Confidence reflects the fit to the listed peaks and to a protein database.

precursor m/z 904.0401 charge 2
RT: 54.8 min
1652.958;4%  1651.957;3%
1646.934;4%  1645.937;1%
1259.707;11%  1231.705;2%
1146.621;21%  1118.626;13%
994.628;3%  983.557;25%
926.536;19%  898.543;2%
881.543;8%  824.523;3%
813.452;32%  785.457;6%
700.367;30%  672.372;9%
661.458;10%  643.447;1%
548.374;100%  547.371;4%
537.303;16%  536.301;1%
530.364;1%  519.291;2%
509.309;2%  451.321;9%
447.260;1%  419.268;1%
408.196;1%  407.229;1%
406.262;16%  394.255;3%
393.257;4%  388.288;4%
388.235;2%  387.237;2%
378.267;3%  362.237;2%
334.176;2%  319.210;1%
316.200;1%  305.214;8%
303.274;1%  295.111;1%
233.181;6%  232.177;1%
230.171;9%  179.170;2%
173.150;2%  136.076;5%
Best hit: [TMTpro]-TMYLLGYIPK[TMTpro]
Probability correct: 99%
Other possibilities: none
Modified residues: a TMTpro tag on the N-terminus and a TMTpro tag on K10
Molecular formula: C74[13C]14H141N13[15N]4O20S
Precursor mass error: +2.5 ppm
Matched intensity: 86%
Backbone bonds with an ion: 9 of 9
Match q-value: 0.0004
Measured neutral mass: 1806.066 Da
Ions assigned:
  136.08 imm(Y)
  295.11 internal-MY
  305.21 intact tag
  334.18 internal-LGY
  378.27 a1
  406.26 b1
  408.20 internal-MYL
  447.26 internal-YLLG
  451.32 y1
  509.31 a2
  519.29 b2-18
  530.36 y2-18
  537.30 b2
  548.37 y2
  643.45 y3-18
  661.46 y3
  672.37 a3
  700.37 b3
  785.46 a4
  813.45 b4
  824.52 y4
  881.54 y5
  898.54 a5
  926.54 b5
  983.56 b6
  994.63 y6
  1118.63 a7
  1146.62 b7
  1231.71 a8
  1259.71 b8

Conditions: The sample originates from Homo sapiens. Proteolytic enzyme: trypsin. MS instrument: Q Exactive HF | fragmentation: HCD.